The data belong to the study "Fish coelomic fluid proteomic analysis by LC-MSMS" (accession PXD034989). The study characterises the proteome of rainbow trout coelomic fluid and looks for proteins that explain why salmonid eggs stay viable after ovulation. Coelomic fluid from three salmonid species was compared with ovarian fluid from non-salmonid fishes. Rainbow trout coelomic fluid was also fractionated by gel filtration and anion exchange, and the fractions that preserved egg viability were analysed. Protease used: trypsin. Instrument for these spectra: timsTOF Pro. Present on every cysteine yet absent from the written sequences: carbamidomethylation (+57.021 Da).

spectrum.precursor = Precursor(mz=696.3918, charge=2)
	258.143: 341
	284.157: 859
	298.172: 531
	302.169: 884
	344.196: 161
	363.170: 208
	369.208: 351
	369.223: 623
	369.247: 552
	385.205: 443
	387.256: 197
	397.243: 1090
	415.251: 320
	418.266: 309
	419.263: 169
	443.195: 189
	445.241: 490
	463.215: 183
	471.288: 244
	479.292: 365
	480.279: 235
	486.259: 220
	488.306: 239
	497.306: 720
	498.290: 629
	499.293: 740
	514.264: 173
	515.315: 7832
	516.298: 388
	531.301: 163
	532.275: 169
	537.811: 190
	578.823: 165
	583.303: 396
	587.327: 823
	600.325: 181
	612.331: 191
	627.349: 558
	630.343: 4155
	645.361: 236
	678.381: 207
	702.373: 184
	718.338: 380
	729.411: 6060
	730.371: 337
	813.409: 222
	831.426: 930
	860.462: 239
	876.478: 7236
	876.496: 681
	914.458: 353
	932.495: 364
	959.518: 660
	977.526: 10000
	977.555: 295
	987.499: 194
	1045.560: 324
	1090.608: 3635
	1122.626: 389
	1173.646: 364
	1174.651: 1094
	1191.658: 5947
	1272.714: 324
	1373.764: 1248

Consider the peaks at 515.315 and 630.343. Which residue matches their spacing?
The observed gap, 115.028, agrees with the residue mass of aspartate (D), 115.027.

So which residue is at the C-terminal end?
Lysine, K.

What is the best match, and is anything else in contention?
TVTLTFVDPTGIK
Match probability: 0.99
Alternatives: n/a

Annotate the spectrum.
b3-H2O at 284.157 | b3 at 302.169 | a4 at 387.256 | b4-H2O at 397.243 | b4 at 415.251 | y4 at 418.266 | internal TFVD at 463.215 | a5 at 488.306 | y5-H2O at 497.306 | b5-H2O at 498.290 | y5 at 515.315 | b5 at 516.298 | y11-H2O²⁺ at 587.327 | y6-H2O at 612.331 | y6 at 630.343 | b6-H2O at 645.361 | y7 at 729.411 | y8 at 876.478 | y9-H2O at 959.518 | y9 at 977.526 | y10 at 1090.608 | y11-H2O at 1173.646 | y11 at 1191.658 | y12-H2O at 1272.714

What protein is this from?
Complement system-related protein C5-1 (A0A5Q2U831, Cyprinus carpio), residues 156 to 168; it is shared, with other genes numbering 10.